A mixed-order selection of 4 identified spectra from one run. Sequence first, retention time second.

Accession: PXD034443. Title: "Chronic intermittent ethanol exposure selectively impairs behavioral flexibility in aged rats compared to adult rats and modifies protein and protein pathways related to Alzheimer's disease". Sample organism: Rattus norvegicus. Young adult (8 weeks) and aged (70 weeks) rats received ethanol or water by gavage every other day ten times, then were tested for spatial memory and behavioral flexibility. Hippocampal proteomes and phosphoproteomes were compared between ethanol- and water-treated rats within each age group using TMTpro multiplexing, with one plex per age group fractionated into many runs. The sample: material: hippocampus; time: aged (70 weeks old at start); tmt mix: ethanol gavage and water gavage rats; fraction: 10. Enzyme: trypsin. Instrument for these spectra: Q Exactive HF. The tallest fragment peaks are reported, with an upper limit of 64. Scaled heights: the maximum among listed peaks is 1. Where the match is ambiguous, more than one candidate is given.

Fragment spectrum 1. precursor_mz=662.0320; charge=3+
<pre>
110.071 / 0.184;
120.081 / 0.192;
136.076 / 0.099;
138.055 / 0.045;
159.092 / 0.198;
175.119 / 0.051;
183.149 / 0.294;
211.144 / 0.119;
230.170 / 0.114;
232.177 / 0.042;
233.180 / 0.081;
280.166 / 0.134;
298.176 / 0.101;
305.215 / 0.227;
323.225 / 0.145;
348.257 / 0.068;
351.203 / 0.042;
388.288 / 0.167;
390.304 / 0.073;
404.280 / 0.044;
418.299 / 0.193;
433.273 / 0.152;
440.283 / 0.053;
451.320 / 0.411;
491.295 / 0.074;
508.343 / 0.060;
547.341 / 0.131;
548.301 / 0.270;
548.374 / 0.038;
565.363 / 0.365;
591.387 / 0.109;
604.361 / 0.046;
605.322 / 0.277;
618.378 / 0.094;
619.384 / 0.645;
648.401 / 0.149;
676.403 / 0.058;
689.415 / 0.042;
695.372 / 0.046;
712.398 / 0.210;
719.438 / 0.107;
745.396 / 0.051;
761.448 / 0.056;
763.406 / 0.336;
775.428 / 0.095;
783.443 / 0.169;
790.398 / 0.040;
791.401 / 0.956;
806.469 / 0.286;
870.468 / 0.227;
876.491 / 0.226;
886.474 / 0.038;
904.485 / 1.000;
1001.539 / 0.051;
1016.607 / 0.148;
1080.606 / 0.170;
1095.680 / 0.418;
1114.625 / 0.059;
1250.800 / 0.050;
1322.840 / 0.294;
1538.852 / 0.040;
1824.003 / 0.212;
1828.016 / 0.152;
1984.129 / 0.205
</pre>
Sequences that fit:
* (+304.21)-QN(+0.98)GWLPISAM(+15.99)NK(+304.21) (99%)
Assigned peaks:
<pre>
110.071 / 0.184 = ?;
120.081 / 0.192 = ?;
136.076 / 0.099 = ?;
138.055 / 0.045 = ?;
159.092 / 0.198 = W immonium;
175.119 / 0.051 = ?;
183.149 / 0.294 = internal LP-CO;
211.144 / 0.119 = internal LP;
230.170 / 0.114 = ?;
232.177 / 0.042 = ?;
233.180 / 0.081 = ?;
280.166 / 0.134 = internal PIS-H2O;
298.176 / 0.101 = internal PIS;
305.215 / 0.227 = intact tag;
323.225 / 0.145 = ?;
348.257 / 0.068 = ?;
351.203 / 0.042 = ?;
388.288 / 0.167 = ?;
390.304 / 0.073 = ?;
404.280 / 0.044 = ?;
418.299 / 0.193 = ?;
433.273 / 0.152 = b(1);
440.283 / 0.053 = ?;
451.320 / 0.411 = y(1);
491.295 / 0.074 = ?;
508.343 / 0.060 = ?;
547.341 / 0.131 = ?;
548.301 / 0.270 = b(2);
548.374 / 0.038 = ?;
565.363 / 0.365 = y(2);
591.387 / 0.109 = ?;
604.361 / 0.046 = ?;
605.322 / 0.277 = b(3);
618.378 / 0.094 = ?;
619.384 / 0.645 = ?;
648.401 / 0.149 = y(3)-CH4SO;
676.403 / 0.058 = ?;
689.415 / 0.042 = ?;
695.372 / 0.046 = y(3)-NH3;
712.398 / 0.210 = y(3);
719.438 / 0.107 = y(4)-CH4SO;
745.396 / 0.051 = ?;
761.448 / 0.056 = ?;
763.406 / 0.336 = a(4);
775.428 / 0.095 = ?;
783.443 / 0.169 = y(4);
790.398 / 0.040 = ?;
791.401 / 0.956 = b(4);
806.469 / 0.286 = y(5)-CH4SO;
870.468 / 0.227 = y(5);
876.491 / 0.226 = a(5);
886.474 / 0.038 = b(5)-H2O;
904.485 / 1.000 = b(5);
1001.539 / 0.051 = b(6);
1016.607 / 0.148 = y(7)-CH4SO;
1080.606 / 0.170 = y(7);
1095.680 / 0.418 = ?;
1114.625 / 0.059 = b(7);
1250.800 / 0.050 = ?;
1322.840 / 0.294 = ?;
1538.852 / 0.040 = ?;
1824.003 / 0.212 = ?;
1828.016 / 0.152 = ?;
1984.129 / 0.205 = ?
</pre>
RT: 73.9 min

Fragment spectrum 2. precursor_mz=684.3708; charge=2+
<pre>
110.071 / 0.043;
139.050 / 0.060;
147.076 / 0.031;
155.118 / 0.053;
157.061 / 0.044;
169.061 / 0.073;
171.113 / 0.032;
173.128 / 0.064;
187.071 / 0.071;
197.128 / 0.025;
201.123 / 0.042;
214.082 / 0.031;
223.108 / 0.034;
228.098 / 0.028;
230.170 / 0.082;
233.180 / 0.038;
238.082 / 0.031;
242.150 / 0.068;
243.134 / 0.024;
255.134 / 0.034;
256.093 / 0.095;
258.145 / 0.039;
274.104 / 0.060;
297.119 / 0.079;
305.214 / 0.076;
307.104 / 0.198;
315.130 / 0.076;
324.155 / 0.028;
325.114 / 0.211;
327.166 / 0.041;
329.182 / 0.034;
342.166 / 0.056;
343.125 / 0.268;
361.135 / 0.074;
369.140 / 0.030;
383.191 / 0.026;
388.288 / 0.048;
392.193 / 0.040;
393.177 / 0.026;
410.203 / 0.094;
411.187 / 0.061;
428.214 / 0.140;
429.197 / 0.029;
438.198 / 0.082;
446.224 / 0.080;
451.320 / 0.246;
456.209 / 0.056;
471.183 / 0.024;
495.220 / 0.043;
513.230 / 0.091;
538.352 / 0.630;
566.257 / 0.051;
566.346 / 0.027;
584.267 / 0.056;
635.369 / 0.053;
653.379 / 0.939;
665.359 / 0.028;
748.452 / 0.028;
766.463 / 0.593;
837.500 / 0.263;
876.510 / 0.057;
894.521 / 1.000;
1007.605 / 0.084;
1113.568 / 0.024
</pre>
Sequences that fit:
* EGSSIGAIDSK(+304.21) (99%)
Assigned peaks:
<pre>
110.071 / 0.043 = ?;
139.050 / 0.060 = ?;
147.076 / 0.031 = ?;
155.118 / 0.053 = ?;
157.061 / 0.044 = ?;
169.061 / 0.073 = b(2)-H2O;
171.113 / 0.032 = internal IG;
173.128 / 0.064 = internal SI-CO;
187.071 / 0.071 = b(2);
197.128 / 0.025 = ?;
201.123 / 0.042 = internal SI;
214.082 / 0.031 = ?;
223.108 / 0.034 = ?;
228.098 / 0.028 = ?;
230.170 / 0.082 = ?;
233.180 / 0.038 = ?;
238.082 / 0.031 = ?;
242.150 / 0.068 = internal IGA;
243.134 / 0.024 = ?;
255.134 / 0.034 = ?;
256.093 / 0.095 = b(3)-H2O;
258.145 / 0.039 = internal SIG;
274.104 / 0.060 = b(3);
297.119 / 0.079 = ?;
305.214 / 0.076 = intact tag;
307.104 / 0.198 = ?;
315.130 / 0.076 = ?;
324.155 / 0.028 = ?;
325.114 / 0.211 = ?;
327.166 / 0.041 = ?;
329.182 / 0.034 = internal SIGA;
342.166 / 0.056 = ?;
343.125 / 0.268 = b(4)-H2O;
361.135 / 0.074 = b(4);
369.140 / 0.030 = ?;
383.191 / 0.026 = ?;
388.288 / 0.048 = ?;
392.193 / 0.040 = ?;
393.177 / 0.026 = ?;
410.203 / 0.094 = ?;
411.187 / 0.061 = ?;
428.214 / 0.140 = ?;
429.197 / 0.029 = ?;
438.198 / 0.082 = ?;
446.224 / 0.080 = ?;
451.320 / 0.246 = y(1);
456.209 / 0.056 = b(5)-H2O;
471.183 / 0.024 = ?;
495.220 / 0.043 = ?;
513.230 / 0.091 = b(6)-H2O;
538.352 / 0.630 = y(2);
566.257 / 0.051 = ?;
566.346 / 0.027 = ?;
584.267 / 0.056 = b(7)-H2O;
635.369 / 0.053 = y(3)-H2O;
653.379 / 0.939 = y(3);
665.359 / 0.028 = ?;
748.452 / 0.028 = y(4)-H2O;
766.463 / 0.593 = y(4);
837.500 / 0.263 = y(5);
876.510 / 0.057 = y(6)-H2O;
894.521 / 1.000 = y(6);
1007.605 / 0.084 = y(7);
1113.568 / 0.024 = ?
</pre>
RT: 39.4 min

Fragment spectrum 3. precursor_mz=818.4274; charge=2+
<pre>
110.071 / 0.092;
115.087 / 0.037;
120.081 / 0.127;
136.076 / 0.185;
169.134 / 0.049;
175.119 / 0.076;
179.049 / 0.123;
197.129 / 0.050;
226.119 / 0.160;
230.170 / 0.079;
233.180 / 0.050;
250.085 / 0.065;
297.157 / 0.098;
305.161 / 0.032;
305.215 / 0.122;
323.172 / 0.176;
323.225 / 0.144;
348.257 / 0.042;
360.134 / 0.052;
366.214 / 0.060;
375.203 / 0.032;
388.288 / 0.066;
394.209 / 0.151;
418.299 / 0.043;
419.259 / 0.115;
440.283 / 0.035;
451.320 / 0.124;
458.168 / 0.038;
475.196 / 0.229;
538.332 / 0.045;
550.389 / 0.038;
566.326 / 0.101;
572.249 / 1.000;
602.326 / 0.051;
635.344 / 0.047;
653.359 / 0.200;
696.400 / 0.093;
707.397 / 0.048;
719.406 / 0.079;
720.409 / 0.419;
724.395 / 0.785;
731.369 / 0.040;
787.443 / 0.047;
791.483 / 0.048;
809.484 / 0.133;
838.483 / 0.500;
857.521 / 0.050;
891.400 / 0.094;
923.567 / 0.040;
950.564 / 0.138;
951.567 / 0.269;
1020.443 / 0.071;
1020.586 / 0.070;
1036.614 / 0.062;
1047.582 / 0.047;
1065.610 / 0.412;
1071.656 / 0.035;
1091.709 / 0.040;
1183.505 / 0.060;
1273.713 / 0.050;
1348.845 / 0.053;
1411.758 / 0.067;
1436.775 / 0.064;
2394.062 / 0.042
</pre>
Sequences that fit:
* (+304.21)-NFSAIINPPQAC(+57.02) (99%)
Assigned peaks:
<pre>
110.071 / 0.092 = ?;
115.087 / 0.037 = ?;
120.081 / 0.127 = F immonium;
136.076 / 0.185 = ?;
169.134 / 0.049 = ?;
175.119 / 0.076 = ?;
179.049 / 0.123 = y(1);
197.129 / 0.050 = ?;
226.119 / 0.160 = ?;
230.170 / 0.079 = ?;
233.180 / 0.050 = ?;
250.085 / 0.065 = y(2);
297.157 / 0.098 = internal PQA;
305.161 / 0.032 = ?;
305.215 / 0.122 = intact tag;
323.172 / 0.176 = internal PPQ;
323.225 / 0.144 = ?;
348.257 / 0.042 = ?;
360.134 / 0.052 = y(3)-H2O;
366.214 / 0.060 = ?;
375.203 / 0.032 = ?;
388.288 / 0.066 = ?;
394.209 / 0.151 = internal PPQA;
418.299 / 0.043 = ?;
419.259 / 0.115 = b(1);
440.283 / 0.035 = ?;
451.320 / 0.124 = ?;
458.168 / 0.038 = y(4)-NH3;
475.196 / 0.229 = y(4);
538.332 / 0.045 = a(2);
550.389 / 0.038 = ?;
566.326 / 0.101 = b(2);
572.249 / 1.000 = y(5);
602.326 / 0.051 = ?;
635.344 / 0.047 = b(3)-H2O;
653.359 / 0.200 = b(3);
696.400 / 0.093 = a(4);
707.397 / 0.048 = ?;
719.406 / 0.079 = ?;
720.409 / 0.419 = ?;
724.395 / 0.785 = b(4);
731.369 / 0.040 = ?;
787.443 / 0.047 = ?;
791.483 / 0.048 = ?;
809.484 / 0.133 = ?;
838.483 / 0.500 = ?;
857.521 / 0.050 = ?;
891.400 / 0.094 = ?;
923.567 / 0.040 = ?;
950.564 / 0.138 = b(6);
951.567 / 0.269 = ?;
1020.443 / 0.071 = ?;
1020.586 / 0.070 = ?;
1036.614 / 0.062 = ?;
1047.582 / 0.047 = b(7)-NH3;
1065.610 / 0.412 = ?;
1071.656 / 0.035 = ?;
1091.709 / 0.040 = ?;
1183.505 / 0.060 = ?;
1273.713 / 0.050 = ?;
1348.845 / 0.053 = ?;
1411.758 / 0.067 = ?;
1436.775 / 0.064 = ?;
2394.062 / 0.042 = ?
</pre>
RT: 84.7 min

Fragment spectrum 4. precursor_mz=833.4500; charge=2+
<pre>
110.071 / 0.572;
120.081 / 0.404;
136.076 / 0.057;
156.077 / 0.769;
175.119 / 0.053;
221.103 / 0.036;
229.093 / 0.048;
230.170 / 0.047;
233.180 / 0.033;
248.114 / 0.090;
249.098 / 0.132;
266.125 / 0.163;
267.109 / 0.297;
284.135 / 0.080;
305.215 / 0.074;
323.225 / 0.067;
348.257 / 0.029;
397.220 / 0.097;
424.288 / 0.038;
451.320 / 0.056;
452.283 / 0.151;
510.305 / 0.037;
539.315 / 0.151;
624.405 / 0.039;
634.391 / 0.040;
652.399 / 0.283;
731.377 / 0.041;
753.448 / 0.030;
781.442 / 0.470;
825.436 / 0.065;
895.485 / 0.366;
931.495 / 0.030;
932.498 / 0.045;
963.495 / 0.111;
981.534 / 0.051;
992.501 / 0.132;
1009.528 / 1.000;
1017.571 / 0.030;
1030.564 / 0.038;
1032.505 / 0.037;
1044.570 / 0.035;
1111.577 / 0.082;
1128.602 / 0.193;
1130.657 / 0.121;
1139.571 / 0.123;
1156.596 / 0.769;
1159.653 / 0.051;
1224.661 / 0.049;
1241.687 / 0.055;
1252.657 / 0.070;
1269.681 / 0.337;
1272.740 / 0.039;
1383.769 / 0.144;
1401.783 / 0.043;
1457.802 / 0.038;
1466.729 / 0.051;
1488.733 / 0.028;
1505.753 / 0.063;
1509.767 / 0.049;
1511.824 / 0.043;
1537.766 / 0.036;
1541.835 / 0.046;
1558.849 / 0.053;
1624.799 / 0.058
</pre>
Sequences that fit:
* (+304.21)-FSLENNFLLQH (99%)
Assigned peaks:
<pre>
110.071 / 0.572 = H immonium;
120.081 / 0.404 = F immonium;
136.076 / 0.057 = ?;
156.077 / 0.769 = y(1);
175.119 / 0.053 = ?;
221.103 / 0.036 = ?;
229.093 / 0.048 = internal NN;
230.170 / 0.047 = ?;
233.180 / 0.033 = ?;
248.114 / 0.090 = ?;
249.098 / 0.132 = ?;
266.125 / 0.163 = y(2)-H2O;
267.109 / 0.297 = y(2)-NH3;
284.135 / 0.080 = y(2);
305.215 / 0.074 = intact tag;
323.225 / 0.067 = ?;
348.257 / 0.029 = ?;
397.220 / 0.097 = y(3);
424.288 / 0.038 = a(1);
451.320 / 0.056 = ?;
452.283 / 0.151 = b(1);
510.305 / 0.037 = y(4);
539.315 / 0.151 = b(2);
624.405 / 0.039 = a(3);
634.391 / 0.040 = b(3)-H2O;
652.399 / 0.283 = b(3);
731.377 / 0.041 = ?;
753.448 / 0.030 = a(4);
781.442 / 0.470 = b(4);
825.436 / 0.065 = ?;
895.485 / 0.366 = b(5);
931.495 / 0.030 = ?;
932.498 / 0.045 = ?;
963.495 / 0.111 = ?;
981.534 / 0.051 = a(6);
992.501 / 0.132 = b(6)-NH3;
1009.528 / 1.000 = b(6);
1017.571 / 0.030 = ?;
1030.564 / 0.038 = ?;
1032.505 / 0.037 = ?;
1044.570 / 0.035 = ?;
1111.577 / 0.082 = ?;
1128.602 / 0.193 = a(7);
1130.657 / 0.121 = ?;
1139.571 / 0.123 = b(7)-NH3;
1156.596 / 0.769 = b(7);
1159.653 / 0.051 = ?;
1224.661 / 0.049 = ?;
1241.687 / 0.055 = a(8);
1252.657 / 0.070 = b(8)-NH3;
1269.681 / 0.337 = b(8);
1272.740 / 0.039 = ?;
1383.769 / 0.144 = ?;
1401.783 / 0.043 = ?;
1457.802 / 0.038 = ?;
1466.729 / 0.051 = ?;
1488.733 / 0.028 = ?;
1505.753 / 0.063 = ?;
1509.767 / 0.049 = ?;
1511.824 / 0.043 = ?;
1537.766 / 0.036 = ?;
1541.835 / 0.046 = ?;
1558.849 / 0.053 = ?;
1624.799 / 0.058 = ?
</pre>
RT: 88.4 min